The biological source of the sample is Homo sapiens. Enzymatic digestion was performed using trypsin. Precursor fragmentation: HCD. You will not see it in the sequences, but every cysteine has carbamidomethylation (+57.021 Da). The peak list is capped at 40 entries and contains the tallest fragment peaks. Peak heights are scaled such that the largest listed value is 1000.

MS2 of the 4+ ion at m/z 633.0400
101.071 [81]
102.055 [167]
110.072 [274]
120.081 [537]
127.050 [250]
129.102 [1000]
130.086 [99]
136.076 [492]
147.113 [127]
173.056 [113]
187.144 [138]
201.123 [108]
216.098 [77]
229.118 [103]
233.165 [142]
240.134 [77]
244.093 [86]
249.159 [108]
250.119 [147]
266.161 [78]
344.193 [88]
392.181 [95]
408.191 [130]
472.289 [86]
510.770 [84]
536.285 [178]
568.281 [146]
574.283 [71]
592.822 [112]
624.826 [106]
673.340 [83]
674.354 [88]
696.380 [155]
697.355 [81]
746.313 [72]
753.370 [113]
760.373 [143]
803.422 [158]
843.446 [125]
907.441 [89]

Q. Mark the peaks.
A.
ion	m/z
y1 +K	147.113
y3 +NM[Oxidation]	408.191
y4 +K	536.285
y5 +H	673.340
y6 +S	760.373
y7 +F	907.441
y8 2+ +L	510.770
y9 2+ +D	568.281
y10 2+ +L	624.826
b2 +GD	173.056
y1-H2O	129.102
y1-NH3	130.086
y3-CH4SO	344.193
y4-CH4SO	472.289
y6-CH4SO	696.380
y7-CH4SO	843.446
y10-CH4SO 2+	592.822
y11-H2O 2+	697.355
b13-H2O 2+	746.313
internal LD-CO	201.123
internal EN-CO	216.098
internal LD	229.118
internal EN	244.093
internal HK	266.161
internal YLD	392.181
Imm-E	102.055
Imm-H	110.072
Imm-F	120.081
Imm-Y	136.076

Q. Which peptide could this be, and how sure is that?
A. {"GDSKKDDEENYLDLFSHKNM[Oxidation]K": 0.90}

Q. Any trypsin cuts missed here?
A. The enzyme failed to cut after K4, K5 and K18, giving a count of 3.

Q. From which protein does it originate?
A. KH domain-containing, RNA-binding, signal transduction-associated protein 1 (KHDRBS1, Q07666), residues 135 to 155.